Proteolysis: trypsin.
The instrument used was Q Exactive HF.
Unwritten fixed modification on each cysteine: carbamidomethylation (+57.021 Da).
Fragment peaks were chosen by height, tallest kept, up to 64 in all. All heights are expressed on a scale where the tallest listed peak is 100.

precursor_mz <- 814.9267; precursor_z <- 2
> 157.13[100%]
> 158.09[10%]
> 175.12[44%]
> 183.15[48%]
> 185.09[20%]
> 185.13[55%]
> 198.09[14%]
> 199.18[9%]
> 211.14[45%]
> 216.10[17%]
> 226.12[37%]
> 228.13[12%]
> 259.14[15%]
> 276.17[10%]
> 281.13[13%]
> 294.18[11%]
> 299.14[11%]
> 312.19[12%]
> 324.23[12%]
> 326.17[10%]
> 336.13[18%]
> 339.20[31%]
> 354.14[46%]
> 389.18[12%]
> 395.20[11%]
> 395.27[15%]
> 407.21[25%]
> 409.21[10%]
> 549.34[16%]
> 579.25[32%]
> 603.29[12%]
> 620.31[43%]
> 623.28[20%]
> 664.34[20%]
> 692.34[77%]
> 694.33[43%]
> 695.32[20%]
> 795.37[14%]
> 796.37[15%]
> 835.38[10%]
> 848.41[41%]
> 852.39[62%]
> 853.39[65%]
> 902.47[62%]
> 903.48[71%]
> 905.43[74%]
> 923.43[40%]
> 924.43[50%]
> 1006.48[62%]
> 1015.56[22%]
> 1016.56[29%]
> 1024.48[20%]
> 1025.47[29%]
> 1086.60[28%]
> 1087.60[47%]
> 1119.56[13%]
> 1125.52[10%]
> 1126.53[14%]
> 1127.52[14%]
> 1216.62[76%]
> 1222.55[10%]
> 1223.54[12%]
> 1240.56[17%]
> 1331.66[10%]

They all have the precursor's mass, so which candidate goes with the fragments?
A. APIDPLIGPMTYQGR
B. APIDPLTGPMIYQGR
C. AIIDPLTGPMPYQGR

C, i.e. AIIDPLTGPMPYQGR. Tally of matched b and y ions: 2 for A, 1 for B and 8 for C.

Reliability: secure, 99%
Peak labels:
| m/z | ion |
|---|---|
| 157.13 | a2 |
| 158.09 | y1-NH3 |
| 175.12 | y1 |
| 185.13 | b2 |
| 294.18 | int PLT-H2O |
| 312.19 | int PLT |
| 389.18 | int PYQ |
| 603.29 | y5-NH3 |
| 620.31 | y5 |
| 848.41 | y7 |
| 905.43 | y8 |
| 1006.48 | y9 |
| 1119.56 | y10 |
| 1216.62 | y11 |
Probably co-isolated: SEHPQLPLIAINTTAGTASEMTR/3 at m/z 813.42, with y2 276.17, b3 354.14, y3 407.21, b5 579.25, y5 623.28, b6 692.34, y7 795.37, y8 852.39, b8 902.47, y9 923.43, b9 1015.56, y10 1024.48, b10 1086.60, y11 1125.52